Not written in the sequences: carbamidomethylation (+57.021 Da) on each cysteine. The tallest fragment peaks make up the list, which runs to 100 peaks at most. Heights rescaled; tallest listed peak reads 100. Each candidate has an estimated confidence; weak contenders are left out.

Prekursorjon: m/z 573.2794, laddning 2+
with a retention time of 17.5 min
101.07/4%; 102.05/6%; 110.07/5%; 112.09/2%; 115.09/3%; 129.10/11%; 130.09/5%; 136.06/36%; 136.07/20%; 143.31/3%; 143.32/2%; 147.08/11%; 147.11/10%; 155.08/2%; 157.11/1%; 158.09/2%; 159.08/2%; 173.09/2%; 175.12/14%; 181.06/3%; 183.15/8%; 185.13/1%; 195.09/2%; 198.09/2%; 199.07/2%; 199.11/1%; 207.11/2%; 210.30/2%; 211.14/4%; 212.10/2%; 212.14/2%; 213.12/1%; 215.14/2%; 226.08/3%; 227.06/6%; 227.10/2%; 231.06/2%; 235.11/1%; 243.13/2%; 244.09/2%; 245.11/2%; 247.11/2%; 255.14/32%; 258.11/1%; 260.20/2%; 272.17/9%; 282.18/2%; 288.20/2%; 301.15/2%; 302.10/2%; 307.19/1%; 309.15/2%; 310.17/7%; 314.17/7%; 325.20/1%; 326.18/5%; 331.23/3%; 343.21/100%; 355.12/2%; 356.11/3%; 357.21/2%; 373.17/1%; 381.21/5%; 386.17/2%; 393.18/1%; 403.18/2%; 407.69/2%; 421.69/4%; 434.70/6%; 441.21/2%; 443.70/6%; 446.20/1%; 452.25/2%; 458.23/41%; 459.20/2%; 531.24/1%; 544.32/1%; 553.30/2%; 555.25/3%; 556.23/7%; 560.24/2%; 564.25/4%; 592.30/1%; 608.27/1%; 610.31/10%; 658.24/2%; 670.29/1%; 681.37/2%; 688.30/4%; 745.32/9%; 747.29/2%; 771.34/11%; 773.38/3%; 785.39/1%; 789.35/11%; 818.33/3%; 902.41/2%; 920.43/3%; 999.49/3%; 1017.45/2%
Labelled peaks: immonium H 110.07 | immonium Y 136.07 | y2 147.08 | a2 207.11 | b2 235.11 | y4 357.21 | b8-H2O++ 386.17 | b9-H2O++ 434.70 | b9++ 443.70 | b4 459.20 | b5 560.24 | b7-H2O 670.29 | b7 688.30 | b8-H2O 771.34 | b8 789.35 | b10 999.49
Candidate: YASHTGATPIAG
Confidence: 80%
Precursor neutral mass: 1144.544 Da

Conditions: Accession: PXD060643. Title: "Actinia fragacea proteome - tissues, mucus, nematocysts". The sample is from Actinia fragacea. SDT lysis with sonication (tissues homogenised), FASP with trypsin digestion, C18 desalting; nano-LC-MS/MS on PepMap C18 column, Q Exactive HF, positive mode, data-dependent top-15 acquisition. Recorded for this sample: extract: SDT buffer protein extract, trypsin digest. The enzyme used for digestion was trypsin. Run on Q Exactive HF, fragmented with HCD.